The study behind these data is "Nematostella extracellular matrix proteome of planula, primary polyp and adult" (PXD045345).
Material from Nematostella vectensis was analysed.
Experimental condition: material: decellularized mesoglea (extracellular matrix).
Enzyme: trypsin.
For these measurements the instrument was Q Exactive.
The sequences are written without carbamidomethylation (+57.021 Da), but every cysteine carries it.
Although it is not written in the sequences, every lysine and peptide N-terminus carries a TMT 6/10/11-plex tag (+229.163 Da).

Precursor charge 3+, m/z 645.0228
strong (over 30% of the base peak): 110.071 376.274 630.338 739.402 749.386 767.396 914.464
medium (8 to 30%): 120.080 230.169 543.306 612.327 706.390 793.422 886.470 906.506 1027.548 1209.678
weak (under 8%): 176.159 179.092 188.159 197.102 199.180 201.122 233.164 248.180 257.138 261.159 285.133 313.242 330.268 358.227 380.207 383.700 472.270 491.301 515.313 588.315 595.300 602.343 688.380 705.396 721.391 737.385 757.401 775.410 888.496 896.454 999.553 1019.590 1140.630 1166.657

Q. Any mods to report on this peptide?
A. No reportable modification.

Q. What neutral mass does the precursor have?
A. Take the m/z, subtract 1.00728, multiply what remains by 3, and you get 1932.047 Da.

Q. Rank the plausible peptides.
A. QNASHFLLSTNDK
Estimated confidence: 0.99

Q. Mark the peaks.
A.
110.07  immonium H
120.08  immonium F
201.12  internal-LS
230.17  intact tag
233.16  internal-FL-CO
257.14  internal-HF-CO
261.16  internal-FL
285.13  internal-HF
358.23  b1
376.27  y1
472.27  b2
491.30  y2
515.31  a3
543.31  b3
588.32  y3-NH3
602.34  a4
612.33  b4-H2O
630.34  b4
688.38  y4-H2O
706.39  y4
739.40  a5
749.39  b5-H2O
767.40  b5
775.41  y5-H2O
793.42  y5
886.47  a6
888.50  y6-H2O
896.45  b6-H2O
906.51  y6
914.46  b6
999.55  a7
1019.59  y7
1027.55  b7
1140.63  b8
1166.66  y8